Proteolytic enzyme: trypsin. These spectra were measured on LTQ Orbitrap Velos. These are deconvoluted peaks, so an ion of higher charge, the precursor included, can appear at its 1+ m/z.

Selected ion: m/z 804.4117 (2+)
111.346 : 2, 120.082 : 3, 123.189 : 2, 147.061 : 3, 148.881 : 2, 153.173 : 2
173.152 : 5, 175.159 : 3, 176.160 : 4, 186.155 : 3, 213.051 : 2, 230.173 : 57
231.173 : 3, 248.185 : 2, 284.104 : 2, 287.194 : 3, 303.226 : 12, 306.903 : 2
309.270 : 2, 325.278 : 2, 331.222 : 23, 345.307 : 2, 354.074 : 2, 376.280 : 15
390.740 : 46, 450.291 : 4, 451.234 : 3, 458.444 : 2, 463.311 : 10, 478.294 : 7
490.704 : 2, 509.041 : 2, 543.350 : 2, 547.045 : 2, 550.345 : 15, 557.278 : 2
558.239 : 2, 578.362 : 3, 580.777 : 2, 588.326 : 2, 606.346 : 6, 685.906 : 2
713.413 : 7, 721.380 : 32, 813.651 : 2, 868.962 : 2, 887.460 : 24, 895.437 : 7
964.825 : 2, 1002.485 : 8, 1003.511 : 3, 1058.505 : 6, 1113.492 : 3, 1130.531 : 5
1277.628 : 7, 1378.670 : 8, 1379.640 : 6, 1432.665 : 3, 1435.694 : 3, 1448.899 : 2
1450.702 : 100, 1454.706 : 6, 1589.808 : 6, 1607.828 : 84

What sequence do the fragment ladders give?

Converting the precursor at m/z 804.4117 (2+) to neutral mass gives 1606.809 Da.

y series (read from the C-terminus; start 19.018, water plus a proton):
y1 376.280: +357.262 = K(+229.16)
y2 463.311: +87.031 = S
y3 550.345: +87.034 = S
y4 713.413: +163.068 = Y
y5 887.460: +174.047 = C(+71.04)
y6 1002.485: +115.025 = D
y7 1130.531: +128.046 = Q
Taking the last y ion from MH+ leaves 477.29 = maybe F + T, after taking off the terminal +229.16; order not shown

Reading the b ions from the N-terminus, with a proton (1.007) as the start:
b1 331.222: +330.215 = T with the terminal +229.16
b2 478.294: +147.072 = F
b3 606.346: +128.052 = Q
b4 721.380: +115.034 = D
b5 895.437: +174.057 = C(+71.04)
b6 1058.505: +163.068 = Y
(MH+ - H2O) less the final b ion: 531.30 = maybe C(+71.04) + K(+229.16); order not shown

The matched peptide is (+229.16)-TFQDC(+71.04)YSSK(+229.16), calculated mass 1606.807 Da.

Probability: 0.99
Labelled peaks:
- immonium F, 120.082
- whole tag, 230.173
- a1, 303.226
- b1, 331.222
- y1, 376.280
- a2, 450.291
- y2, 463.311
- b2, 478.294
- y3, 550.345
- a3, 578.362
- b3, 606.346
- y4, 713.413
- b4, 721.380
- y5, 887.460
- b5, 895.437
- y6, 1002.485
- b6, 1058.505
- y7, 1130.531
- y8, 1277.628
- precursor, 1607.828